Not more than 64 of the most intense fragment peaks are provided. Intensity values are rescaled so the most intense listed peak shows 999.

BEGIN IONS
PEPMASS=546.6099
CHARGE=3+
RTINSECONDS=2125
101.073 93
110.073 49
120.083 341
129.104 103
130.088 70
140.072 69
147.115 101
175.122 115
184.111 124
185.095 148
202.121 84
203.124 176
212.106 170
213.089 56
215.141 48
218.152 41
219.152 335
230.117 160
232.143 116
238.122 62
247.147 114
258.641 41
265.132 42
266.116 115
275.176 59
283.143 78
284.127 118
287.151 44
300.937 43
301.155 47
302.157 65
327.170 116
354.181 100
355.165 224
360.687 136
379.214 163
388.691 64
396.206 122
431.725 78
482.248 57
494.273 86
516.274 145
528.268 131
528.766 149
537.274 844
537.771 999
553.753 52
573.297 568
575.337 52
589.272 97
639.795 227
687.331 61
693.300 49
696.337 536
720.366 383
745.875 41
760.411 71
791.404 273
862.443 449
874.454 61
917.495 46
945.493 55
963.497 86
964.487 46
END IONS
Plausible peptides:
#1 FVLTASQDQSDRDR	0.99
Modified residues: none | Formula: C67H108N22O26 | Theoretical neutral mass: 1636.7805 Da | Precursor error: +16.7 ppm | Intensity explained: 26% | Neutral mass: 1636.808 Da | Order not shown by the fragments: S6-D8, Q9-D13
Interpreted peaks: 696.337 -> y12^2+, 862.443 -> b8, 120.083 -> immonium F, 219.152 -> a2, 639.795 -> y11^2+, 175.122 -> y1, 247.147 -> b2, 589.272 -> y10^2+, 101.073 -> immonium Q, 388.691 -> y6^2+, 687.331 -> y12-H2O^2+, 553.753 -> y9^2+, 745.875 -> y13^2+
Probable co-eluting peptide: QTAAFGHFGR/2 at m/z 546.28, with 230.117 -> b2, 232.143 -> y2, 301.155 -> b3, 379.214 -> y3, 516.274 -> y4, 573.297 -> y5, 720.366 -> y6, 791.404 -> y7, 963.497 -> y9

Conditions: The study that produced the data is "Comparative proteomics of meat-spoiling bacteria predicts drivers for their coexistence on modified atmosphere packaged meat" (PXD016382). The sample: material: bacterial cells; medium: meat simulation medium; time: exponential growth phase. Protease for the digest: trypsin. The mass spectrometer used was Q Exactive HF-X, with HCD as the fragmentation method.